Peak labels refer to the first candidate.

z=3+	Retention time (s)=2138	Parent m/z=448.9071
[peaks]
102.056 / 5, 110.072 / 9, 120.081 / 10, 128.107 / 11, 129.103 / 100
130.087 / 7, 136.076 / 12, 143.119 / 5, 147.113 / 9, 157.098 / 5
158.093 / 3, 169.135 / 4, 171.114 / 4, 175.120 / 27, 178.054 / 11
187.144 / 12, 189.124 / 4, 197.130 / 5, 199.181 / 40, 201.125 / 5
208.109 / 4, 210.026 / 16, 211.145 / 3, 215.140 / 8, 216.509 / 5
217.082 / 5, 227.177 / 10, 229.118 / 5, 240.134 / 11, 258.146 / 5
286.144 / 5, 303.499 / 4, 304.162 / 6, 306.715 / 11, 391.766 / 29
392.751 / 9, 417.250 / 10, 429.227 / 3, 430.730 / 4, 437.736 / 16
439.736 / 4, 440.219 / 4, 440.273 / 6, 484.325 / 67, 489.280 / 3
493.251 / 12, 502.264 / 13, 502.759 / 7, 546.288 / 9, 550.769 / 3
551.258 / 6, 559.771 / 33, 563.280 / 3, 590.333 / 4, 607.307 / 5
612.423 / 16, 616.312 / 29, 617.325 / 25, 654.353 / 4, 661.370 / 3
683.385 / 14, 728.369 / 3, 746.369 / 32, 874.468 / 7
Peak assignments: 175.12 y1 +R | 304.16 y2 +E | 417.25 y3 +I | 546.29 y4 +E | 617.33 y5 +A | 746.37 y6 +E | 874.47 y7 +K | 437.74 y7++ | 502.26 y8++ +E | 559.77 y9++ +D | 616.31 y10++ +L | 227.18 b2 +LL | 158.09 y1-NH3 | 429.23 y7-NH3++ | 493.25 y8-H2O++ | 550.77 y9-H2O++ | 551.26 y9-NH3++ | 607.31 y10-H2O++ | 199.18 a2 | 102.06 Imm-E
Suggested sequence: LLDEKEAEIER, 0.99
Molecular formula: C57H97N15O22 | Bonds covered: 10 of 10 | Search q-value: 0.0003 | Protein: Phosphoglucosamine mutase (glmM, A0ABT6T9H8) | Protein positions: 119-129 | Order not fixed by the main ion series: none

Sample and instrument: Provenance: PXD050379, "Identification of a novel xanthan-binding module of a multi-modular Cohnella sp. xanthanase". The material is from Cohnella sp. Culture supernatants in LDS buffer, short NuPAGE run, in-gel trypsin digestion; nanoLC C18 110 min gradient on Q Exactive HF-X, positive DDA HCD; MaxQuant LFQ. Recorded for this sample: strain: 56 VKM B-36720; genome: JAZDQE000000000; material: culture supernatant (secretome); extract: in-gel tryptic digest. Proteins were cut into peptides with trypsin. Acquired with HCD fragmentation.